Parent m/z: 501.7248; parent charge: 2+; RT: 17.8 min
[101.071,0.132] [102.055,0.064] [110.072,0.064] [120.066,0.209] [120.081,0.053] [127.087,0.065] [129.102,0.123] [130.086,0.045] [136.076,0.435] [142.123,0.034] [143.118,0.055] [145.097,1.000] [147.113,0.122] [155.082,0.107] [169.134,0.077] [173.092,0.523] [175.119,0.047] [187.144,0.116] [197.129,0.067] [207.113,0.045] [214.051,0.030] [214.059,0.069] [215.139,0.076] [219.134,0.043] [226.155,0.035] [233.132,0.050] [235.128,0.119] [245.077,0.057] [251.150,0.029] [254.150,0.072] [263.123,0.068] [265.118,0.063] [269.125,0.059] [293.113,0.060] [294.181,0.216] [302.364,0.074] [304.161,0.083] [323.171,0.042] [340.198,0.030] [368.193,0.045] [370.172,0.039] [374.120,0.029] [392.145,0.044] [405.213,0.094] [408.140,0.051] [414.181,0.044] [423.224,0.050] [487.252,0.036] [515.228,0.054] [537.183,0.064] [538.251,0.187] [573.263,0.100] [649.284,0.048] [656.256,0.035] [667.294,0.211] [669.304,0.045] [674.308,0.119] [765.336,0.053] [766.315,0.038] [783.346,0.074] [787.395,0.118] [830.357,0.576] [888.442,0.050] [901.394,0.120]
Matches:
1. TAYQ(+0.98)DEFK [secure, 99%]
Modifications: deamidation on Q4; Calculated monoisotopic mass: 1001.4342 Da; Precursor mass error: +0.9 ppm; Bond coverage: 7 of 7; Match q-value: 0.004; Precursor neutral mass: 1001.435 Da; Order not shown by the fragments: none
Assigned peaks:
imm. E	102.055
imm. F	120.081
y1-H2O	129.102
y1-NH3	130.086
imm. Y	136.076
a2	145.097
y1	147.113
b2-H2O	155.082
b2	173.092
int Q(+0.98)D	245.077
int YQ(+0.98)-CO	265.118
int YQ(+0.98)	293.113
y2	294.181
int Q(+0.98)DE	374.120
int DEF	392.145
y3-H2O	405.213
int YQ(+0.98)D	408.140
y3	423.224
int YQ(+0.98)DE	537.183
y4	538.251
y5-H2O	649.284
y5	667.294
y6	830.357
y7	901.394

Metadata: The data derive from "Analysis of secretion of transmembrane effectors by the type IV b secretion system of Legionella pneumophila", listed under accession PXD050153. The biological source of the sample is Legionella pneumophila. enzyme=trypsin. Instrument and fragmentation method: Q Exactive, HCD.